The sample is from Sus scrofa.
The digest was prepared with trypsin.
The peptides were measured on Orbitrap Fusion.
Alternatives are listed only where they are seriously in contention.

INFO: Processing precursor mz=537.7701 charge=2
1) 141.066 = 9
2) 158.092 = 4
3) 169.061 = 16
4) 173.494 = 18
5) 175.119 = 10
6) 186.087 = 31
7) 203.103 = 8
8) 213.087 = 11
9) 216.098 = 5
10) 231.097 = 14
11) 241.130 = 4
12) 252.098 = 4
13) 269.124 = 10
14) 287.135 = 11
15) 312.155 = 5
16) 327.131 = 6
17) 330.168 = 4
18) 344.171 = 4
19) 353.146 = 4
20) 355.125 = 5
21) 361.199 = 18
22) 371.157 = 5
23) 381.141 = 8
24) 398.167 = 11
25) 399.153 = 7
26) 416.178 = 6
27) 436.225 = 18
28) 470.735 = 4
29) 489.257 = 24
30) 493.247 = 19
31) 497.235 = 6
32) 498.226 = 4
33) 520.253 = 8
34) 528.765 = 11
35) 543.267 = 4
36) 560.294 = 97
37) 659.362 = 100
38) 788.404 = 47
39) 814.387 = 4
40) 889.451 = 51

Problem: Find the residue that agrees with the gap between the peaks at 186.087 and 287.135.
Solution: The two peaks differ by 101.048; this matches threonine (T), residue mass 101.048.

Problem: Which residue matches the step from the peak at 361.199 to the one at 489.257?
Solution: Measured gap 128.058 versus residue mass 128.059: a match to glutamine (Q).

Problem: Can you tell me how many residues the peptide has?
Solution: Its length is 9 residues.

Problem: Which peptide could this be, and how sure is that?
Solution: ANTEVAQWR [0.99]

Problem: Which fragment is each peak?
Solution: a2 158.092, b2-NH3 169.061, y1 175.119, b2 186.087, internal TE-CO 203.103, internal TE-H2O 213.087, internal NT 216.098, internal TE 231.097, b3-H2O 269.124, b3 287.135, internal TEV-H2O 312.155, internal TEV 330.168, y2-NH3 344.171, y2 361.199, b4-H2O 398.167, b4-NH3 399.153, b4 416.178, y7-H2O++ 436.225, y3 489.257, y8-H2O++ 493.247, b5-H2O 497.235, prec-H2O++ 528.765, y4-NH3 543.267, y4 560.294, y5 659.362, y6 788.404, y7 889.451

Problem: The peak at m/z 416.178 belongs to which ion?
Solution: m/z 416.178 is due to b4, that is, the first 4 residues (ANTE), charge 1+.

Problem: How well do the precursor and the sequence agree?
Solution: The error is +0.2 ppm, given a calculated m/z of 537.7700.

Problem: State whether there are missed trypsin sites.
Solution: Zero.

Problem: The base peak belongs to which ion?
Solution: The ion at m/z 659.362 is y5, corresponding to the last 5 residues (VAQWR), charge 1+.